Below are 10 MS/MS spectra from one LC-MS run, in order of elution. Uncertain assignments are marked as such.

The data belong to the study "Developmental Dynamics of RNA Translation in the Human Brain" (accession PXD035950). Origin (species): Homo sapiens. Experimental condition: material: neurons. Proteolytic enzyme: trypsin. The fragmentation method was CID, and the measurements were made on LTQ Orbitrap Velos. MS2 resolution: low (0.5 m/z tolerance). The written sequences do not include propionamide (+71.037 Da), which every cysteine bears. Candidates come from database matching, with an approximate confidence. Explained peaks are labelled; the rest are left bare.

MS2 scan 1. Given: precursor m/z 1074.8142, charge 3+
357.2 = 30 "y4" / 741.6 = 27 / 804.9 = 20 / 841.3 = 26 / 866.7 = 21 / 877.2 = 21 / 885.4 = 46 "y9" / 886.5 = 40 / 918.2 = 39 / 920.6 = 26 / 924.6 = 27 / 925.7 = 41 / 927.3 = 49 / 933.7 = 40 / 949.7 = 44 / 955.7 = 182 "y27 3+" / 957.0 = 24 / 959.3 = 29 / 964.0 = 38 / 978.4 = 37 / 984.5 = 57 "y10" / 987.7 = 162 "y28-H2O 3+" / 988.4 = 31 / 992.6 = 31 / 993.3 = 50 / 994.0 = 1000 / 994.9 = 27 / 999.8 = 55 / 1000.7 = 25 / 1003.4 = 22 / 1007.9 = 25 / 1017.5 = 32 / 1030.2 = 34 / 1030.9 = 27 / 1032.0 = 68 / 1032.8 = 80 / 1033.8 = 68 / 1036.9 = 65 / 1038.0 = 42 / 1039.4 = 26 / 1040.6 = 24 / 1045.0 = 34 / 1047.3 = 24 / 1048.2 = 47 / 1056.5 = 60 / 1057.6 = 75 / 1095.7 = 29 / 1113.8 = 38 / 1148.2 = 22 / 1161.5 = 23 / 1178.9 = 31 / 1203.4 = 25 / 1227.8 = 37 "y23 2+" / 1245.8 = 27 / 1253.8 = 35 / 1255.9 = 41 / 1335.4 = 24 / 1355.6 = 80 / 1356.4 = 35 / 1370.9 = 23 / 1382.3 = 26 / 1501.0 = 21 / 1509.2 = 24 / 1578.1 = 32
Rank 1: EDLRPSAPQQEGEASKEKEEVAEEAQSGGD + a sodium ion in place of a proton (+21.982 Da) (site open)
P(correct): 40%

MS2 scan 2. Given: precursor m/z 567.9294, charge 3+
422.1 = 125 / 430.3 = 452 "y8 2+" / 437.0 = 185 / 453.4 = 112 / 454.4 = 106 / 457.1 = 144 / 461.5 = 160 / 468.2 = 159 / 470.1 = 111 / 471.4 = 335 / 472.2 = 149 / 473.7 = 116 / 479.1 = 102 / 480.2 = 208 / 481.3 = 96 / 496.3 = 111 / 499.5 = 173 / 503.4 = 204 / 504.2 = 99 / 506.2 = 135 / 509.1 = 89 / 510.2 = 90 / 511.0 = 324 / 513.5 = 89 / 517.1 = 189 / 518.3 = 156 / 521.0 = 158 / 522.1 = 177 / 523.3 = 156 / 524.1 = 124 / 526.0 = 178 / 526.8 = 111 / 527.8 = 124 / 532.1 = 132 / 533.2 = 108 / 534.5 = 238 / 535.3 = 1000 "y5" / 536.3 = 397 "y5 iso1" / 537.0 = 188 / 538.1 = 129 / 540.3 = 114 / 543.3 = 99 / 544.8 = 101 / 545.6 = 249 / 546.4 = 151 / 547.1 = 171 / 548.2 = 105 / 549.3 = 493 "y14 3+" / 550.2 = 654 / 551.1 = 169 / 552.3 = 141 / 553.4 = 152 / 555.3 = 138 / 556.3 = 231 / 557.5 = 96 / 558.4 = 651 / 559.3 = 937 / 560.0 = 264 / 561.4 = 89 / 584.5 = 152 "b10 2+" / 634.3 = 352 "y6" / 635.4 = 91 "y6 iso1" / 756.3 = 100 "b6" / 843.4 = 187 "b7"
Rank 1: GETHLW(+31.99)SPQVSEDGK
P(correct): 35%

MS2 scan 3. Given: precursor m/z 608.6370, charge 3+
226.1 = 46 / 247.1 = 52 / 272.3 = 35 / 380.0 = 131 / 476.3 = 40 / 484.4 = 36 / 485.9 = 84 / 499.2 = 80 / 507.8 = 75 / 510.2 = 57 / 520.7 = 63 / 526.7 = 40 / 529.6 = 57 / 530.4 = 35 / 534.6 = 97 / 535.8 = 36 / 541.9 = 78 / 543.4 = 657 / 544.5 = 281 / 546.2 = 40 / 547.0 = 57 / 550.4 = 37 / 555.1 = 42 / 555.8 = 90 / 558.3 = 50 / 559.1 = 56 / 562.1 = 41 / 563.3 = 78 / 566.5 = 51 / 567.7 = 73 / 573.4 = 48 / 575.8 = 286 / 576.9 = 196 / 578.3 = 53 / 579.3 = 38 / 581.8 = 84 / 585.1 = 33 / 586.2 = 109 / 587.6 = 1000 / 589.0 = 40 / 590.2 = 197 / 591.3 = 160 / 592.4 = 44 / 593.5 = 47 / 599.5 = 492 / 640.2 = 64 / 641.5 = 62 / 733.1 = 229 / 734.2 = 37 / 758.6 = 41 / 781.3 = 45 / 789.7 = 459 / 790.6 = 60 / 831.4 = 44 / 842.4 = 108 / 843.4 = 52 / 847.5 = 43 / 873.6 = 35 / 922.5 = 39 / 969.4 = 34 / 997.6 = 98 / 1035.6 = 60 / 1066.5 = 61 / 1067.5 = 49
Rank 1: unknown

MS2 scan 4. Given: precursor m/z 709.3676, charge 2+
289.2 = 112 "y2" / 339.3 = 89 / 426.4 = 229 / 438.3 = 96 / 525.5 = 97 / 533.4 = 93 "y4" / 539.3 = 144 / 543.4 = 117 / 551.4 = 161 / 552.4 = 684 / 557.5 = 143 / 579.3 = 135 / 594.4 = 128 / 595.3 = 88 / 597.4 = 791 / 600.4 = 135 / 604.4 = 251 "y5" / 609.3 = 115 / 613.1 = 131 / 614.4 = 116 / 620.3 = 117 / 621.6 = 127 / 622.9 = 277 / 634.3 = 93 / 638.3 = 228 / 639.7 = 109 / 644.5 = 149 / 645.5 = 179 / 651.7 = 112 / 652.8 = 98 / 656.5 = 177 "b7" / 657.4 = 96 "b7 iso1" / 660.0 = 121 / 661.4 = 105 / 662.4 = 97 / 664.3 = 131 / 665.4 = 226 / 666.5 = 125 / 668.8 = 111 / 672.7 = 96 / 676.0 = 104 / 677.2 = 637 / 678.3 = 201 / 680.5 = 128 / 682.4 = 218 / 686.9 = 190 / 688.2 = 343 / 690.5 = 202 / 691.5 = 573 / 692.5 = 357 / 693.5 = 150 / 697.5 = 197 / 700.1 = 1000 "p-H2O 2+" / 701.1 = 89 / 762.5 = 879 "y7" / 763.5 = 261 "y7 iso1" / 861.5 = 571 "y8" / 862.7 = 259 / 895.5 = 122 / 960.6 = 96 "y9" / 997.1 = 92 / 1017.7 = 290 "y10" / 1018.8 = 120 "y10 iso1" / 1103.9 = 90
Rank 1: ISSIGVVGTAEDNR
P(correct): 99%
Share of listed intensity explained: 29%; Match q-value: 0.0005

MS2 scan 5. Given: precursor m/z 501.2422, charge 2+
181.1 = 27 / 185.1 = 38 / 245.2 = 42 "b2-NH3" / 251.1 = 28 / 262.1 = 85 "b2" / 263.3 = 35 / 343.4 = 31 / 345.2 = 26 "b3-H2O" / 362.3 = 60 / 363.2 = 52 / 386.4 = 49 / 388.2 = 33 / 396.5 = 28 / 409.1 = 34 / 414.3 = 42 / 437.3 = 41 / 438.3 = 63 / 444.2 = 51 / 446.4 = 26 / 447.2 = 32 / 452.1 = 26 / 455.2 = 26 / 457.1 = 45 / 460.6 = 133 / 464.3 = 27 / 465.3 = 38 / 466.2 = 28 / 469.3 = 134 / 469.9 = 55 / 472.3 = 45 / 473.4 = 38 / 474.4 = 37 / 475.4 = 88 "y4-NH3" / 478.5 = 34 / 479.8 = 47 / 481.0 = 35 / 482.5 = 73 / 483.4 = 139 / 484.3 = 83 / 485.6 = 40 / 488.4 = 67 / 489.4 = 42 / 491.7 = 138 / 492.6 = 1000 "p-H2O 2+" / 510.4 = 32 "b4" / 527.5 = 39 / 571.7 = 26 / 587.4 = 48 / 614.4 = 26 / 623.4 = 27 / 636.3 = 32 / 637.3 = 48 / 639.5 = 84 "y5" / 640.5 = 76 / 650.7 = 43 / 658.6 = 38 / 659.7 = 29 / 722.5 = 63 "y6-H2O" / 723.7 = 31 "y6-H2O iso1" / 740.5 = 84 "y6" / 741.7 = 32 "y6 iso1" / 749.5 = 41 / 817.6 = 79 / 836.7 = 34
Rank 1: M(+15.99)NTFPTFK
P(correct): 35%

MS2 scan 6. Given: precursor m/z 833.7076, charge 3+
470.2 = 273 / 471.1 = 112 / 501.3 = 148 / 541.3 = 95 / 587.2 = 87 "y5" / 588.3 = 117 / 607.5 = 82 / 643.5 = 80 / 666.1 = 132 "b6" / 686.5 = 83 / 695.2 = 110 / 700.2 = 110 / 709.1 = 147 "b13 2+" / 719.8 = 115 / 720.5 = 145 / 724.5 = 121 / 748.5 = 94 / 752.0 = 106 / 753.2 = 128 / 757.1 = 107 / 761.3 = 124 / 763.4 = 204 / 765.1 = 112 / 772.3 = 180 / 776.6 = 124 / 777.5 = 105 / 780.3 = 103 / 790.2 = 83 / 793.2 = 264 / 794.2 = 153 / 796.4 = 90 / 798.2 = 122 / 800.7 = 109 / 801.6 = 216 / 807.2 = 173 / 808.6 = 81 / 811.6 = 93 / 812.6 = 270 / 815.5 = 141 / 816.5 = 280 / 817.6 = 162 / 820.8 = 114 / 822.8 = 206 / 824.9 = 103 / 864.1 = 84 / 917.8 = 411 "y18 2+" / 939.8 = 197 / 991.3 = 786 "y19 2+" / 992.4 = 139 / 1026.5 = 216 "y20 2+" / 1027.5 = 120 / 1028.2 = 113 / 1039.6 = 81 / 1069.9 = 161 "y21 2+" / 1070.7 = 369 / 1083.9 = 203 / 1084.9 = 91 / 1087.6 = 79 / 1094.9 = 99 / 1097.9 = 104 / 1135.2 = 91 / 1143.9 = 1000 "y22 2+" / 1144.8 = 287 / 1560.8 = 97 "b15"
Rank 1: NVM(+15.99)SAFGLTDDQVSGPPSAPAEDR plus a sodium ion in place of a proton (+21.982 Da), site not determined
P(correct): 40%

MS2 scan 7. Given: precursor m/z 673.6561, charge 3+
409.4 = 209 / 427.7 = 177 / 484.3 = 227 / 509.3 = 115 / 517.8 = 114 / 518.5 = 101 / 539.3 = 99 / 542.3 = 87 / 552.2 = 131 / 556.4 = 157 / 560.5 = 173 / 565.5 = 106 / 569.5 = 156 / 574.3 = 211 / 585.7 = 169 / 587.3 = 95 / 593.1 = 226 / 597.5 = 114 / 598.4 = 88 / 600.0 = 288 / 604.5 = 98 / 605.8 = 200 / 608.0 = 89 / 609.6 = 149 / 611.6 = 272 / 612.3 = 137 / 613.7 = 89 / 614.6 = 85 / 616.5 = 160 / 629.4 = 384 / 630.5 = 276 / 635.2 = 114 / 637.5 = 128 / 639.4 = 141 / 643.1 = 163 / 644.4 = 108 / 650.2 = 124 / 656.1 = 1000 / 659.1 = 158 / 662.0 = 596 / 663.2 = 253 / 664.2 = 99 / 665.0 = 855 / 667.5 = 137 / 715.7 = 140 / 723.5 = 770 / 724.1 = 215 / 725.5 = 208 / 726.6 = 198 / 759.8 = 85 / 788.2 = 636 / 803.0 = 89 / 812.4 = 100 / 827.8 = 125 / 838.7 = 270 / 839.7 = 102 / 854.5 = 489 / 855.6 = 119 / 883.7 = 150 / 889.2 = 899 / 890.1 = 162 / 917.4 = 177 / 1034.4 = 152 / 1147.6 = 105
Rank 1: none found

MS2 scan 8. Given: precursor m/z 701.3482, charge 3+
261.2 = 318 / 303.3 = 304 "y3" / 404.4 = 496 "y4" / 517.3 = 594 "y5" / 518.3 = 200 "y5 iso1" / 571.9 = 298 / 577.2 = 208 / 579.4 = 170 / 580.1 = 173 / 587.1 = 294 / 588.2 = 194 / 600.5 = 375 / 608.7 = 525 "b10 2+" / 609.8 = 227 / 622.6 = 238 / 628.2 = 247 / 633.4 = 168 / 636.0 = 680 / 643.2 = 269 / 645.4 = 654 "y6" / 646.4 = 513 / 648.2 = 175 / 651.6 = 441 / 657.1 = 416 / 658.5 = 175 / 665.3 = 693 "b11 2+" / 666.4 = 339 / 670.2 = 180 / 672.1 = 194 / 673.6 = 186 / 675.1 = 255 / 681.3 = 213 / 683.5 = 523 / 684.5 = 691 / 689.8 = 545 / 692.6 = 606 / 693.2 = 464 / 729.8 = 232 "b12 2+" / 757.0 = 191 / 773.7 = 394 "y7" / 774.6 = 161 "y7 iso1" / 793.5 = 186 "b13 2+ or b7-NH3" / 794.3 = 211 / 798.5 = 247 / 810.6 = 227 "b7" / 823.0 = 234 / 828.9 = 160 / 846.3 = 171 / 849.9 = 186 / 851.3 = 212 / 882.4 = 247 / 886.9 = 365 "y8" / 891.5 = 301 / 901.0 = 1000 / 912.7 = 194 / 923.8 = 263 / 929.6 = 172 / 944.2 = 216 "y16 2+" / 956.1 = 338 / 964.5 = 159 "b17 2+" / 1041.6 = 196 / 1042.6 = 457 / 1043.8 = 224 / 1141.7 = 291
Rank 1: TNHTNEIQDYLQQLTGAR
P(correct): 99%
Share of listed intensity explained: 26%; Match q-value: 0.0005

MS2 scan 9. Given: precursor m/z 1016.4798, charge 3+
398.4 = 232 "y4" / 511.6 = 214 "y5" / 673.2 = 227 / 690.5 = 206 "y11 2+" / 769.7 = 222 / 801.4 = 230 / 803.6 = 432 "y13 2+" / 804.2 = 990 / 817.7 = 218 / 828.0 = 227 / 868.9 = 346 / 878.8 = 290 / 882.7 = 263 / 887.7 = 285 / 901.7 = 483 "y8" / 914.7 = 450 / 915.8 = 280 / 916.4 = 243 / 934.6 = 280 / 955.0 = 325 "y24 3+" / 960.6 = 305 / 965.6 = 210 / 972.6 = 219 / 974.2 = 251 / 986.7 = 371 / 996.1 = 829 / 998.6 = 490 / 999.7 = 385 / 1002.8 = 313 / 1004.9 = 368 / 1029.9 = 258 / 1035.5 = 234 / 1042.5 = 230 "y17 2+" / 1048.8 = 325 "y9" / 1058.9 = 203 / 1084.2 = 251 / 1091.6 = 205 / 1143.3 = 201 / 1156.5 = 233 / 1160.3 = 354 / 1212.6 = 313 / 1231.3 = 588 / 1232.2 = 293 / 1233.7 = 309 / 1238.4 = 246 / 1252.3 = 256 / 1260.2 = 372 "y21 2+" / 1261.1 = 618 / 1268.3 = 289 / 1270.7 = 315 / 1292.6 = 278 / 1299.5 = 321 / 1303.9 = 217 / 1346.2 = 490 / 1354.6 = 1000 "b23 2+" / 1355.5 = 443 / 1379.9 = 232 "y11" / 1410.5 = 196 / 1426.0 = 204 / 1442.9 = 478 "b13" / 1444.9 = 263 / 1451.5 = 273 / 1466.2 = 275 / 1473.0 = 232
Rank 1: EGQDVPLKPDAEYPEW(+31.99)LFEM(+15.99)NLGPPK
P(correct): 30%

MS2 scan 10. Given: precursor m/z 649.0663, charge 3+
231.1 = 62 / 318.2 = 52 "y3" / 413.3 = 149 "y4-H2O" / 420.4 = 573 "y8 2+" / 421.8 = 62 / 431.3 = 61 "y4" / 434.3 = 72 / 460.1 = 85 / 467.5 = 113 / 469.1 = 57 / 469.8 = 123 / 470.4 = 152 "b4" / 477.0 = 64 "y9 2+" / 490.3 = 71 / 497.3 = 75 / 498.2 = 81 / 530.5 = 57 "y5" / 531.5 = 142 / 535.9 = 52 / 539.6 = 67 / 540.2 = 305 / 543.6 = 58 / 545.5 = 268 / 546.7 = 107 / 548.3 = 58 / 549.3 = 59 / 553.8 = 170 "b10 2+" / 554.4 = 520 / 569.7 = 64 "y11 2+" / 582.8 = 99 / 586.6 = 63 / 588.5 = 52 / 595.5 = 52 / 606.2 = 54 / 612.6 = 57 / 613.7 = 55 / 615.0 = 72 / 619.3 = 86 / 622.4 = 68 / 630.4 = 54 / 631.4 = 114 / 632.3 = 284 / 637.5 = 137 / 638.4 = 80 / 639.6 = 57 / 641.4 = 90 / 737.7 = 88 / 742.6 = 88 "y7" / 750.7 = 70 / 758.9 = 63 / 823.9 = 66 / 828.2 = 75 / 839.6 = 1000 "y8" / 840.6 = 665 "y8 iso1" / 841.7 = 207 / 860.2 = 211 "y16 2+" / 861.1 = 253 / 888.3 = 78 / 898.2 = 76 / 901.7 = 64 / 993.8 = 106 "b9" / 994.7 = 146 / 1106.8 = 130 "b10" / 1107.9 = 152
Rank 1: LLDKPQLQGIPVLVLGNK
P(correct): 99%
Share of listed intensity explained: 40%; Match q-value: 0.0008